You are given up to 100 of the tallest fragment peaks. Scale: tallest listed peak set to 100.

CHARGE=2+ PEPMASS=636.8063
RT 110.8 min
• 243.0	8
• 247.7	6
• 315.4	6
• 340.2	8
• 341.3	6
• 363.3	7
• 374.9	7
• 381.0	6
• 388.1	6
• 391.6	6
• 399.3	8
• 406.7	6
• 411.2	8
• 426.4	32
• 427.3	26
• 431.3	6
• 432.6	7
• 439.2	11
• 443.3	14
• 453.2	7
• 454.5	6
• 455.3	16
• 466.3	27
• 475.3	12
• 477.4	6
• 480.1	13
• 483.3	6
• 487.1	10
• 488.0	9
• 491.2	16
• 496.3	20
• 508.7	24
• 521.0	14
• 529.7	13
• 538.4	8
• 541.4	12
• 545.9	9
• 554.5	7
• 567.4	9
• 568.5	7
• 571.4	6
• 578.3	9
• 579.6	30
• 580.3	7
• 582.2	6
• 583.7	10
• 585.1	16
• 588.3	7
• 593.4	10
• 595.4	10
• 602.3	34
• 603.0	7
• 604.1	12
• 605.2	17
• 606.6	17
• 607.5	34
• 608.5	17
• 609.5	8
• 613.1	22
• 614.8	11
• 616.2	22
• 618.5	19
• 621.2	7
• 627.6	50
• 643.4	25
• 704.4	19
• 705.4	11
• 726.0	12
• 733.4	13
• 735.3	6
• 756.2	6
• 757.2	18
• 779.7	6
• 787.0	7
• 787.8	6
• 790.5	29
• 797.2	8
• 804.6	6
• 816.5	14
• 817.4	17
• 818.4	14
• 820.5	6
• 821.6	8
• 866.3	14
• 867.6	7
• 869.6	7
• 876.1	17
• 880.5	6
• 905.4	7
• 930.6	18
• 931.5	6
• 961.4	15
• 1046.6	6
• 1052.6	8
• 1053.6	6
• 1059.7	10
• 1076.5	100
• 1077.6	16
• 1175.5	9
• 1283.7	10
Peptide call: PVDGNFFGYTR (near certain)
Chemical formula: C59H81N15O17 | Matched intensity: 26% | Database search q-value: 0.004 | Species: Canis lupus | Neutral mass: 1271.598 Da | Order not fixed by the main ion series: G4-N5, Y9-R11
Identified fragments: y9+ at 1076.5 | precursor-H2O++ at 627.6 | y6+ at 790.5 | b5-NH3+ at 466.3 | y5+ at 643.4 | y4+ at 496.3 | b8-NH3+ at 817.4 | y9+ M+1 at 1077.6 | y8+ at 961.4 | b8-H2O+ at 816.5 | y3+ at 439.2 | y10+ at 1175.5 | y10++ at 588.3 | b5+ at 483.3

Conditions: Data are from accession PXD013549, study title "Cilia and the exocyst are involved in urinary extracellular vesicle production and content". Source organism: Canis lupus familiaris. Conditions of this sample: strain: MDCK; material: extracellular vesicles from conditioned medium; medium: MEM with 5% exosome-depleted FBS; extract: ultracentrifugation pellet, tryptic digest. The proteins were cleaved with trypsin. Instrument | LTQ Orbitrap Elite. Fragment masses are of low resolution, good to about 0.5 m/z.